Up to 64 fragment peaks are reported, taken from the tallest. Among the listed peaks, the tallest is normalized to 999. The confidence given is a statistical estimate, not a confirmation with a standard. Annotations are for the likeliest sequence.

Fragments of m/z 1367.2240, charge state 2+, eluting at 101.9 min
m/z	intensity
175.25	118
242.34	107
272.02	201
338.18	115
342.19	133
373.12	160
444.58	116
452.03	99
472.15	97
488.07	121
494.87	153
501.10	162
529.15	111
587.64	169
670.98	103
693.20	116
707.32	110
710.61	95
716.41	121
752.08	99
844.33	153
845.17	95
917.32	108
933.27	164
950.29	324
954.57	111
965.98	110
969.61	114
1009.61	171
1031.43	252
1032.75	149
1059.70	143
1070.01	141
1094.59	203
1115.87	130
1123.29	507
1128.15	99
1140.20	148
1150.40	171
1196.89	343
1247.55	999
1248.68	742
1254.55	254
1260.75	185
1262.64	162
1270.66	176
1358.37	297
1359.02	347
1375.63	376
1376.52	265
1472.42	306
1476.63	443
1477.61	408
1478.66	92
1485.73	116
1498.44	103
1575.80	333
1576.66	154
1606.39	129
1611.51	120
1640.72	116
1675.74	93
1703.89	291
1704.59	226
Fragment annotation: {"y11": 1247.55, "y11 M+1": 1248.68, "y21++": 1123.29, "y13": 1476.63, "y13 M+1": 1477.61, "y12": 1375.63, "precursor-NH3++": 1359.02, "y22++": 1196.89, "y14": 1575.80, "y8": 950.29, "precursor-H2O++": 1358.37, "y15": 1703.89, "y12 M+1": 1376.52, "y9-H2O": 1031.43, "y20++": 1094.59, "y2": 272.02, "y18++": 1009.61, "y10": 1150.40, "y8-NH3": 933.27, "y4": 501.10, "y3": 373.12, "y14 M+1": 1576.66, "b3": 342.19, "b7": 716.41, "y1": 175.25, "y17++": 965.98, "b9": 917.32}
Peptide candidates:
1) LLDFGGLSNLQVTQPTVGMNFKTPR [99%]
Calculated monoisotopic mass: 2732.4320 Da
Precursor error: +0.5 ppm
Share of listed intensity explained: 61%
Cleavages seen: 17 of 24
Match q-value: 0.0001
Observed mass: 2732.433 Da
Order taken from the database: L1-D3, G6-L7, T16-V17, G18-F21

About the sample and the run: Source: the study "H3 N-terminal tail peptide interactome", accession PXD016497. The origin of the sample is Xenopus laevis. Sample details: material: egg extract; extract: biotinylated H3.3 N-terminal tail peptide pull-down, streptavidin beads. Digestion protease: trypsin. The peptide ions were fragmented by HCD; the mass spectrometer was Orbitrap Fusion. Fragment m/z values are accurate only to about 0.5.